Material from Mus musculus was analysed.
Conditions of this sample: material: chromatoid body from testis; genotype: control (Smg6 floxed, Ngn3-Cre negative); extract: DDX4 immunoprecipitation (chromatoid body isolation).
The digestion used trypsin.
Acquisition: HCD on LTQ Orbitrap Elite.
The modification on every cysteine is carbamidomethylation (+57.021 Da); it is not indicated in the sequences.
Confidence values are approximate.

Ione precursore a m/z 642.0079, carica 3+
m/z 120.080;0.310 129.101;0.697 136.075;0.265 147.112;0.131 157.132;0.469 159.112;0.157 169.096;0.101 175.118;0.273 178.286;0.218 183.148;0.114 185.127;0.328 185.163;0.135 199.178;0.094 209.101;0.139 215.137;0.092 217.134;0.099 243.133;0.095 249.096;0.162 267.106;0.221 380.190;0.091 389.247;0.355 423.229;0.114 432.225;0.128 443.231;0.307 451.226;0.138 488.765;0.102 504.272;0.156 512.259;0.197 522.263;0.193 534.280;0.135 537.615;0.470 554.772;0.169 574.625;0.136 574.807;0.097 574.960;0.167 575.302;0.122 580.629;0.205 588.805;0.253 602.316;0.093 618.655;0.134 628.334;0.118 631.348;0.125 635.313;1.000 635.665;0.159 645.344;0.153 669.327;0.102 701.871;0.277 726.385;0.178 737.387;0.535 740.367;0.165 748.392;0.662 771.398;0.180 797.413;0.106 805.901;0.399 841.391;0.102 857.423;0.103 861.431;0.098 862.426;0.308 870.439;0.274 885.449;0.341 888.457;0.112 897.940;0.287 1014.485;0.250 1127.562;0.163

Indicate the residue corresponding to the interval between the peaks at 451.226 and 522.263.
The peaks are 71.037 apart, matching alanine (A) with residue mass 71.037.

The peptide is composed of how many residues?
The peptide is 16 residues long.

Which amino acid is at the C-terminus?
R, that is, arginine.

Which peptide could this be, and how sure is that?
ALEHAFKLEHIMDLTR
Posterior probability: 0.99

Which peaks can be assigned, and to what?
Imm-F (120.080); a2 (157.132); y1 (175.118); b2 (185.127); internal HA (209.101); internal LT (215.137); internal LE (243.133); internal EH-H2O (249.096); internal EH (267.106); internal LEH (380.190); y3 (389.247); a4 (423.229); y7 2+ (443.231); b4 (451.226); y4 (504.272); b5 (522.263); y13 3+ (537.615); y14 3+ (580.629); b10 2+ (588.805); y10 2+ (628.334); y5 (635.313); b11 2+ (645.344); b6 (669.327); y11 2+ (701.871); y12 2+ (737.387); y6 (748.392); y13-NH3 2+ (797.413); y14-H2O 2+ (861.431); y14 2+ (870.439); y7 (885.449); y8 (1014.485); y9 (1127.562)